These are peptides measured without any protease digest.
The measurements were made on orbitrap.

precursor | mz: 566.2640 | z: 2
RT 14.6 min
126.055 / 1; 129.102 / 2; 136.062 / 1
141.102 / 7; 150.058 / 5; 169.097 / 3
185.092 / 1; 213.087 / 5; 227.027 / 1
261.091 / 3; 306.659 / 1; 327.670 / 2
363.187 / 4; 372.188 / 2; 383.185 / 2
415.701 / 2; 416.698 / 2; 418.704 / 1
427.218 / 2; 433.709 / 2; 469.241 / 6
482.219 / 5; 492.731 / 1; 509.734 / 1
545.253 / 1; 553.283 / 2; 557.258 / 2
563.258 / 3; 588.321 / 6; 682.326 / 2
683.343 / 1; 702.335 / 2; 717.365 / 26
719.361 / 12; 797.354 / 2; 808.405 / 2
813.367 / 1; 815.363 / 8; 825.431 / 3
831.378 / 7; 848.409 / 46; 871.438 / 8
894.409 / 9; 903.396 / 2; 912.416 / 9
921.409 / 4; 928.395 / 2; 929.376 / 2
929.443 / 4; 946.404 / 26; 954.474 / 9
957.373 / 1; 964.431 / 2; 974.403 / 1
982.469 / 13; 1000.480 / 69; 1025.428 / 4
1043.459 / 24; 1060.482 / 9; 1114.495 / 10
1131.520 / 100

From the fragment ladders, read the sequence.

The precursor at m/z 566.2640, charge 2+, has a neutral mass of 1130.513 Da.

Start at 19.018 (water plus a proton) and follow the y series from the C-terminus:
y1 150.058: +131.040 = M
y(n) 563.258: +413.200 = a gap of unknown composition
y(n) 719.361: +156.103 = R
y(n) 848.409: +129.048 = E
y(n) 1060.482: +212.073 = a gap consistent with D + P
Last y ion to MH+: 71.04 = A

b ions, from the N-terminus, starting at a proton (1.007):
b2 169.097: +168.090 = a gap consistent with A + P
b(n) 982.469: +813.372 = a gap of unknown composition
Subtracting water and the last b ion from MH+: 131.04 = M

Across the two ladders, b 169.097 to the complement of y 1060.482: 97.05 = P
Across the two ladders, b 169.097 to the complement of y 848.409: 115.02 = D

What the steps support is APDER<gap 413.200>M; they leave the rest open.

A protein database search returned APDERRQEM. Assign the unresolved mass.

413.200: RQE, 413.202 by calculation
Peptide mass: 1130.514 Da (calculated).

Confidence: high, 99%
Labelled peaks:
141.102 a2
150.058 y1
169.097 b2
261.091 y2-H2O
363.187 b6^2+
415.701 y6-H2O^2+
418.704 b7-NH3^2+
427.218 b7^2+
482.219 y7^2+
545.253 y4-H2O
557.258 precursor-H2O^2+
563.258 y4
702.335 y5-NH3
719.361 y5
831.378 y6-NH3
848.409 y6
946.404 y7-NH3
954.474 a8
982.469 b8
1043.459 y8-NH3
1060.482 y8
1131.520 precursor